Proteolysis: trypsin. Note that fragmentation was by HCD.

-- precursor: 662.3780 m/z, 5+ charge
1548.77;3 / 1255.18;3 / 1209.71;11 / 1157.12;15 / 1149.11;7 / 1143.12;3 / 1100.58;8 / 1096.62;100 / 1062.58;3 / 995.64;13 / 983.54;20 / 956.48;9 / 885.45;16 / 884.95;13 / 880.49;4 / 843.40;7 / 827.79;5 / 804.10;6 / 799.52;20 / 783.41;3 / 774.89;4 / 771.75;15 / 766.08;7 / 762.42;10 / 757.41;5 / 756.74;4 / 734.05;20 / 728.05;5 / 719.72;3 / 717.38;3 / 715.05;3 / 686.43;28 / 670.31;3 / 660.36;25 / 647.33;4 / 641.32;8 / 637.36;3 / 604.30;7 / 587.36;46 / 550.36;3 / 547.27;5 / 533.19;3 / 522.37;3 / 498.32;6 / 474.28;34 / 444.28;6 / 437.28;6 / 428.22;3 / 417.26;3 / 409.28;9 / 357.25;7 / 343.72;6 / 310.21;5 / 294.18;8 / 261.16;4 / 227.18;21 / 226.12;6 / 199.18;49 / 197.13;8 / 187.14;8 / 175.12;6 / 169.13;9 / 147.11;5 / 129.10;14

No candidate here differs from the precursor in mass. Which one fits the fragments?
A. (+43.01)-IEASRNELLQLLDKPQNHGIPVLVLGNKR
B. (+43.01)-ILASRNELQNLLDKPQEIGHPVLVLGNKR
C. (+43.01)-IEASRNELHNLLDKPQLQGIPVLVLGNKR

C

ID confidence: high
Ion assignments:
internal LL-CO 199.18
y5+ 587.36
y4+ 474.28
y6+ 686.43
internal LL 227.18
b19+++ 734.05
y7+ 799.52
b20+++ 771.75
b20++ 1157.12
a1+ 129.10
y9+ 995.64
internal PVLV 409.28
b8+ 956.48
internal PV-CO 169.13
b19++ 1100.58
y5++ 294.18
internal PV 197.13
b10++ 604.30
b7+ 843.40
y6++ 343.72
y1+ 175.12
internal PQ 226.12
b21+++ 804.10
y9++ 498.32
internal IPV 310.21
b9++ 547.27
b13++ 774.89
b18+++ 715.05
b13+ 1548.77
internal PVLVL 522.37
b22++ 1255.18
internal PQLQGI 637.36
b12++ 717.38
y3+ 417.26